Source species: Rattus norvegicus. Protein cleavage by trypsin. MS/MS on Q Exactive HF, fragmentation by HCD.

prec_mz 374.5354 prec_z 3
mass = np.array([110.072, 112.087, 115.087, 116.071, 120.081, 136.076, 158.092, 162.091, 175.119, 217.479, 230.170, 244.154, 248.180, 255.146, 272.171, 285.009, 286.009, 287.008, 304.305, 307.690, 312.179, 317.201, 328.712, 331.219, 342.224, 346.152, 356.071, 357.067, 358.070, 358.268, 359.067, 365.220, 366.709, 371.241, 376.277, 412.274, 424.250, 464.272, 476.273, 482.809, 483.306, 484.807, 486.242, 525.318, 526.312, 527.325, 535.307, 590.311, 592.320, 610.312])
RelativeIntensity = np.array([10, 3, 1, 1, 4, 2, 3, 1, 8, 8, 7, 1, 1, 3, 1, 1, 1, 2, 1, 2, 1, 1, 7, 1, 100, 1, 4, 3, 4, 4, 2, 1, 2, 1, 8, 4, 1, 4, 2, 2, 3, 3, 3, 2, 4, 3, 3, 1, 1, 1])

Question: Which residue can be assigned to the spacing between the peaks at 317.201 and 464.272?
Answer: The gap comes to 147.071. The residue that fits is phenylalanine (F), residue mass 147.068.

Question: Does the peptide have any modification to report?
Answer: Yes. To report: a TMT 6/10/11-plex tag on the N-terminus.

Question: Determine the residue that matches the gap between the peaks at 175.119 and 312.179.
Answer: Spacing 137.060 -> histidine (H), residue mass 137.059.

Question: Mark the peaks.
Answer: 175.119: y1, 312.179: y2, 486.242: y4, 317.201: b1, 464.272: b2, 535.307: b3, 158.092: y1-NH3, 110.072: H immonium, 112.087: R-NH3 immonium, 120.081: F immonium, 230.170: cleaved tag

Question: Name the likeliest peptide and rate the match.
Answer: [TMT6plex]-SFATSSHR
Posterior probability: 99%

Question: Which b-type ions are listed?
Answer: b1, b2 and b3.

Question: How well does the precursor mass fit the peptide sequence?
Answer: Calculation gives m/z 374.5349, hence an error of +1.4 ppm.

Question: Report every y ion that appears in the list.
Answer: y1, y2 and y4.

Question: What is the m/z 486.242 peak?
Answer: Ion: y4. m/z: 486.242. Corresponds to the last 4 residues (SSHR), charge 1+.